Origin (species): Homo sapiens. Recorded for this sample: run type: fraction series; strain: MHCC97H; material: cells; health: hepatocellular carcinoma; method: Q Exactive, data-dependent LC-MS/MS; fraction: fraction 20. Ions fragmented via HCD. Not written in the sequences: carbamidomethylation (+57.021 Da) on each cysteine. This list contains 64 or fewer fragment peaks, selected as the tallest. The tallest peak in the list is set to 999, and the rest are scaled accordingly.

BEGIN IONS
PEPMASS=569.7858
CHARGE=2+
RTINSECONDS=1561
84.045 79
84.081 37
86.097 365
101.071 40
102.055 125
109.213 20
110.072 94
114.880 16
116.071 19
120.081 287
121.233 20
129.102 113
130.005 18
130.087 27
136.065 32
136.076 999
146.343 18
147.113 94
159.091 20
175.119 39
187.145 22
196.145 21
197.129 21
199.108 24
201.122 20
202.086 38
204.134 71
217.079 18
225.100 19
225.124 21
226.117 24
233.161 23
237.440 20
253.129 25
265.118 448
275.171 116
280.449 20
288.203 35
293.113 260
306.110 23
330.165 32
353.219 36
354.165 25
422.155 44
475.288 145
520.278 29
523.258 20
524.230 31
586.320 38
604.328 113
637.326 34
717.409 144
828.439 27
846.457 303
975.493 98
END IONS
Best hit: YEELQ(+0.98)VTAGK (confidence 0.99)
PTMs: deamidation on Q5 | Elemental formula: C50H79N11O19 | Theoretical neutral mass: 1137.5554 Da | Error: +1.5 ppm | Protein: Keratin, type II cytoskeletal 79 (KRT79, Q5XKE5) | Organism: Homo sapiens
Annotated peaks: imm E-H2O (84.045), imm K-NH3 (84.081), imm L/I (86.097), imm E (102.055), y1-H2O (129.102), y1-NH3 (130.087), imm Y (136.076), y1 (147.113), int(VT) (201.122), y2 (204.134), a2 (265.118), y3 (275.171), b2 (293.113), int(Q(+0.98)VT) (330.165), b3 (422.155), y5 (475.288), y6-H2O (586.320), y6 (604.328), y7 (717.409), y8-H2O (828.439), y8 (846.457), y9 (975.493)